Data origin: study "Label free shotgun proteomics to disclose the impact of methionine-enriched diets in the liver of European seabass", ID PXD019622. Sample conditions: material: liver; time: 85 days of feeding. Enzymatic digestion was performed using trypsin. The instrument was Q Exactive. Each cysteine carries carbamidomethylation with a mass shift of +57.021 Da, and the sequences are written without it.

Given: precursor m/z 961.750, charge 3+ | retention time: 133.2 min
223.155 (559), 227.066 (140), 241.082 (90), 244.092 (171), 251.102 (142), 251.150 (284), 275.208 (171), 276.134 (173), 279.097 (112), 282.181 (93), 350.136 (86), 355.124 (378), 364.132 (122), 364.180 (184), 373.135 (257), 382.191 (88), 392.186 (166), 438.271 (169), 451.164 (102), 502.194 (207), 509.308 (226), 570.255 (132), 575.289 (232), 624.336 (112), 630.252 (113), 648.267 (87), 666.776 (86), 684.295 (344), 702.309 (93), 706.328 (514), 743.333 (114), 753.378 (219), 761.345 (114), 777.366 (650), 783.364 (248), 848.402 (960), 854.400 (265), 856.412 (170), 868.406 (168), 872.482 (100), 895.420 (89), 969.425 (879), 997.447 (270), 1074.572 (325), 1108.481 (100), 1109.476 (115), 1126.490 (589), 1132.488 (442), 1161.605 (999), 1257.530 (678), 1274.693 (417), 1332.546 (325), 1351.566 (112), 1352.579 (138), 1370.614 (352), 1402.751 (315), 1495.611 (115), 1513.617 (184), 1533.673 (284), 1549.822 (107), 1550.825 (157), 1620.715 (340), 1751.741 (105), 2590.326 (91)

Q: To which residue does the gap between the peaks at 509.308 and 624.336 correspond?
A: The gap comes to 115.028. The residue that fits is aspartate (D), residue mass 115.027.

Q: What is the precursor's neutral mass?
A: The value is 2882.228 Da, the product of (m/z − 1.00728) and 3.

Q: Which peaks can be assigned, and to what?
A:
y2 +KK 275.21
y3 +Y 438.27
y4 +A 509.31
y5 +D 624.34
y6 +E 753.38
y7 +D 868.41
y8 +E 997.45
y9 +E 1126.49
y10 +M 1257.53
y11 +L 1370.61
y12 +Y 1533.67
y13 +S 1620.72
y14 +M 1751.74
b2 +HI 251.15
b3 +M 382.19
b5 +GM 570.26
b6 +N 684.30
b7 +V 783.36
b7²⁺ 392.19
b8 +A 854.40
b9 +D 969.43
b10 +Y 1132.49
b13 +MSY 1513.62
y9-H2O 1108.48
b3-H2O 364.18
b12-H2O 1332.55
b12-H2O²⁺ 666.78
b13-H2O 1495.61
a2 223.16
internal SY 251.10
internal DY 279.10
internal ADY 350.14
y9-H2O 13C 1109.48

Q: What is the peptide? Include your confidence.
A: HIMGMNVADYMSYLMEEDEDAYKK
Certainty: 99%
Probably mixed in: EDQFQLSLLAAMGNTQR (2+, m/z 961.48): b3 373.14, y5 575.29, y6 706.33, b6 761.35, y7 777.37, y8 848.40, y10 1074.57, y11 1161.61, y12 1274.69, y13 1402.75, y14 1549.82